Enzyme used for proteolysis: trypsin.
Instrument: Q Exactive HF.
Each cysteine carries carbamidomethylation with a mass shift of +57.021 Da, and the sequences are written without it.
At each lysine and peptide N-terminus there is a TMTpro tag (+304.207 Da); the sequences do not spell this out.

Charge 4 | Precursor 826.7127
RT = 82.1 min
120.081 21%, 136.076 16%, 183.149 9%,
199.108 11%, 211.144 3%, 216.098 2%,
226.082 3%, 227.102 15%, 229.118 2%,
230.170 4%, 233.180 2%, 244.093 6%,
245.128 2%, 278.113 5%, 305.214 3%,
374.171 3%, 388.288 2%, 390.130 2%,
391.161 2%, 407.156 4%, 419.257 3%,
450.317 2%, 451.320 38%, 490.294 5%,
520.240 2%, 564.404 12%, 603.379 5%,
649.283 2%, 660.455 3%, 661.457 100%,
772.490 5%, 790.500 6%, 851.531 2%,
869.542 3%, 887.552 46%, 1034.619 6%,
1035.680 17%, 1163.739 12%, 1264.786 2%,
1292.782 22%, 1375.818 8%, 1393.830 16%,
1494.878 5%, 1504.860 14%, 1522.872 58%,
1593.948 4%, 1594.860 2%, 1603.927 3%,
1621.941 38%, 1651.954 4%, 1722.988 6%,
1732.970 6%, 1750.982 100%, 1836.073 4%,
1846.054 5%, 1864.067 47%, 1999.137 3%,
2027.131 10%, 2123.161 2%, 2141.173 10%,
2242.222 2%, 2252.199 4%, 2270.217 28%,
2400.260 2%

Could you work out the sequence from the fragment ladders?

Precursor neutral mass is 3302.822 Da (m/z 826.7127, charge state 4+).

The y-ion series, read from the C-terminus, with a start of 19.018 (water plus a proton):
y1 451.320: +432.302 = K(+304.21)
y2 564.404: +113.084 = L/I
y3 661.457: +97.053 = P
y4 790.500: +129.043 = E
y5 887.552: +97.052 = P
y6 1034.619: +147.067 = F
Delta mass, final y ion to intact peptide (MH+): 2269.21 = a stretch of undetermined residues

b ladder, starting at 1.007 for a proton, read from the N-terminus:
b1 419.257: +418.250 = N with the terminal +304.21
b2 490.294: +71.037 = A
b3 603.379: +113.085 = L/I
b4 1035.680: +432.301 = K(+304.21)
b5 1163.739: +128.059 = Q
b6 1292.782: +129.043 = E
b7 1393.830: +101.048 = T
b8 1522.872: +129.042 = E
b9 1621.941: +99.069 = V
b10 1750.982: +129.041 = E
b11 1864.067: +113.085 = L/I
b12 2027.131: +163.064 = Y
b13 2141.173: +114.042 = N
b14 2270.217: +129.044 = E

Matched to NALKQETEVELYNEFPEPIK, 3302.822 Da calc. The ladders do not distinguish L from I.

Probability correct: 99%
Ion assignments:
- 451.320: y1 +K
- 564.404: y2 +I
- 661.457: y3 +P
- 790.500: y4 +E
- 887.552: y5 +P
- 1034.619: y6 +F
- 419.257: b1 +N
- 490.294: b2 +A
- 603.379: b3 +L
- 1035.680: b4 +K
- 1163.739: b5 +Q
- 1292.782: b6 +E
- 1393.830: b7 +T
- 1522.872: b8 +E
- 1621.941: b9 +V
- 1750.982: b10 +E
- 1864.067: b11 +L
- 2027.131: b12 +Y
- 2141.173: b13 +N
- 2270.217: b14 +E
- 772.490: y4-H2O
- 869.542: y5-H2O
- 1375.818: b7-H2O
- 1504.860: b8-H2O
- 1603.927: b9-H2O
- 1732.970: b10-H2O
- 1846.054: b11-H2O
- 2123.161: b13-H2O
- 2252.199: b14-H2O
- 2400.260: b15-NH3
- 1264.786: a6
- 1494.878: a8
- 1593.948: a9
- 1722.988: a10
- 1836.073: a11
- 1999.137: a12
- 2242.222: a14
- 183.149: int PI-CO
- 199.108: int PE-CO
- 211.144: int PI
- 216.098: int NE-CO
- 226.082: int NE-H2O
- 227.102: int PE
- 229.118: int EV
- 244.093: int NE
- 245.128: int FP
- 278.113: int YN
- 374.171: int EFP
- 391.161: int NEF
- 407.156: int YNE
- 520.240: int ELYN
- 120.081: imm. F
- 136.076: imm. Y
- 305.214: cleaved tag